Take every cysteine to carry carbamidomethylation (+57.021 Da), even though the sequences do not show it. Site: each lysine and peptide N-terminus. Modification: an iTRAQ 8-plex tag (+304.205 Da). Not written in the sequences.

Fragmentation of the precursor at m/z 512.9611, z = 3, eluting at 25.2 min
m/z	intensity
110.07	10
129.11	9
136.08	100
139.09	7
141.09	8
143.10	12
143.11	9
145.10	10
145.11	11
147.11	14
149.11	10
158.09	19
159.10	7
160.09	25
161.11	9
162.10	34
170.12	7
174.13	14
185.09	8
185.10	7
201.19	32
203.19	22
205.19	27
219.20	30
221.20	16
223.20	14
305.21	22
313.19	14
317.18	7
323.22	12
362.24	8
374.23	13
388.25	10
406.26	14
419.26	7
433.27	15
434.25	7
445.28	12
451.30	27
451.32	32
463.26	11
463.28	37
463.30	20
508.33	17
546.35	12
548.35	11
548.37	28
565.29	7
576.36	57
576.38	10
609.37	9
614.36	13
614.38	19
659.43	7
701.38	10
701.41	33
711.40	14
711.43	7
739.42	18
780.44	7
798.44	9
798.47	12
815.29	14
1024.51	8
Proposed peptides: {"TGLYPSYK": "confident, 99%"}
Mods: only the fixed ones
Molecular formula: C58[13C]14H113N15[15N]2O19
Monoisotopic mass: 1535.8809 Da
Matched intensity: 37%
Backbone bonds with an ion: 7 of 7
Protein: Alpha-(1,6)-fucosyltransferase (FUT8, A0ABI7Y934)
Protein positions: 550-557
Organism: Felis catus
Precursor neutral mass: 1535.861 Da
Residues whose order the peaks leave open: none
Peak identities:
136.08  immonium Y
576.36  b3
463.28  b2
701.41  y3
451.32  y1
548.37  a3
305.21  intact tag
614.38  y2
739.42  b4
406.26  b1
445.28  b2-H2O
798.47  y4
780.44  y4-H2O
711.43  a4

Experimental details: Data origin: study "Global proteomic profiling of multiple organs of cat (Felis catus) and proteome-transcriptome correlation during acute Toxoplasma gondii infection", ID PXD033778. Material from Felis catus was analysed. The sample: time: 7 days post-infection. Protease used: trypsin. Note that the instrument was TripleTOF 5600.